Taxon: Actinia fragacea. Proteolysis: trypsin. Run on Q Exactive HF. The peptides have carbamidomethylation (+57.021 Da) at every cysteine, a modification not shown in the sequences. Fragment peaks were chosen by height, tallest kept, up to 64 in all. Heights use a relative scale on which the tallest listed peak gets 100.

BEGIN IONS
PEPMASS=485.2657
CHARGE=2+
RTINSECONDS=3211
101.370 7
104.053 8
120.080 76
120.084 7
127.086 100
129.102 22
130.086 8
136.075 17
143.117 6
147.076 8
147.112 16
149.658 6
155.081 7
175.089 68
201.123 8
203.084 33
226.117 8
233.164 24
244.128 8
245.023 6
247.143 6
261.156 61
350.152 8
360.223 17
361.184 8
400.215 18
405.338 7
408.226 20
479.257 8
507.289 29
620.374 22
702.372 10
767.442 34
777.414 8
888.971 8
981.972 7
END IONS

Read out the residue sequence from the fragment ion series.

Precursor (2+) at m/z 485.2657: neutral mass 968.517 Da.

y ions, from the C-terminus, starting at water plus a proton (19.018):
y1 147.112: +128.094 = K
y2 261.156: +114.044 = N
y3 360.223: +99.067 = V
y4 507.289: +147.066 = F
y5 620.374: +113.085 = L/I
y6 767.442: +147.068 = F
What is left from the last y ion to MH+: 202.08 = maybe A + M, or T + T; order not shown

b ions in order from the N-terminus, measured from a proton (1.007):
b2 203.084: +202.077 = maybe A + M, or D + S, or T + T; order not shown
b3 350.152: +147.068 = F

Partial sequence: <gap 202.077>FLFVNK. Mass does not tell L from I, so L stands for either.

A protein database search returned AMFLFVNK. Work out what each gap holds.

202.077 Da is AM, whose residues add up to 202.078.
Whole peptide: calculated 968.515 Da, measured 968.517.

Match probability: 99%
Peak annotations: 120.080 Imm-F | 175.089 a2 | 261.156 y2 | 767.442 y6 | 203.084 b2 | 507.289 y4 | 129.102 y1-H2O | 620.374 y5 | 408.226 int(FLF) | 360.223 y3 | 147.112 y1 | 361.184 int(FVN) | 350.152 b3 | 130.086 y1-NH3 | 244.128 y2-NH3 | 104.053 Imm-M | 247.143 int(FV)